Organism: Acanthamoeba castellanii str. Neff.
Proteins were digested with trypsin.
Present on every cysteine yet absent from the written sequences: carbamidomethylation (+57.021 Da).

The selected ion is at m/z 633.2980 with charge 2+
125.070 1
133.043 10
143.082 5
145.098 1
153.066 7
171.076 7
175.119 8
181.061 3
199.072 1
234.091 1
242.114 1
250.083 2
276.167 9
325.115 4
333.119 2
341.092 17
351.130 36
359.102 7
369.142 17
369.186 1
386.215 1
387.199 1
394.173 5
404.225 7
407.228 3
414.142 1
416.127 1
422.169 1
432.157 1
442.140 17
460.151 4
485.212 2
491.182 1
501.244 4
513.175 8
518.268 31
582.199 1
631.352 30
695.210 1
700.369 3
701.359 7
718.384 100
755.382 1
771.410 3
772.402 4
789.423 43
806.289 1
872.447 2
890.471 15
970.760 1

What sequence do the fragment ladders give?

Neutral mass 1264.581 Da (precursor m/z 633.2980, 2+).

y-ion series, C-terminus onward, starting at 19.018 (water plus a proton):
y1 175.119: +156.101 = R
y2 276.167: +101.048 = T
y3 404.225: +128.058 = Q
y4 518.268: +114.043 = N
y5 631.352: +113.084 = L/I
y6 718.384: +87.032 = S
y7 789.423: +71.039 = A
y8 890.471: +101.048 = T
Interval from the last y ion to the full peptide (MH+): 375.12 = a gap of unknown composition

These steps get as far as <gap 375.12>TASLNQTR, leaving the gaps open. L stands for leucine or isoleucine, which have the same mass.

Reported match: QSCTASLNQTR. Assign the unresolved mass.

QSC(cam) weighs 375.121, for the gap of 375.12.
Calculated mass 1264.583 Da; observed 1264.581 Da.

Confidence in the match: 0.99
Annotated peaks: 718.384 = y_6 | 789.423 = y_7 | 518.268 = y_4 | 631.352 = y_5 | 890.471 = y_8 | 133.043 = Imm-C(cam) | 276.167 = y_2 | 175.119 = y_1 | 404.225 = y_3 | 701.359 = y_6-NH3 | 359.102 = b_3-NH3 | 460.151 = b_4-NH3 | 501.244 = y_4-NH3 | 772.402 = y_7-NH3 | 771.410 = y_7-H2O | 700.369 = y_6-H2O | 387.199 = y_3-NH3 | 199.072 = b_2-NH3 | 386.215 = y_3-H2O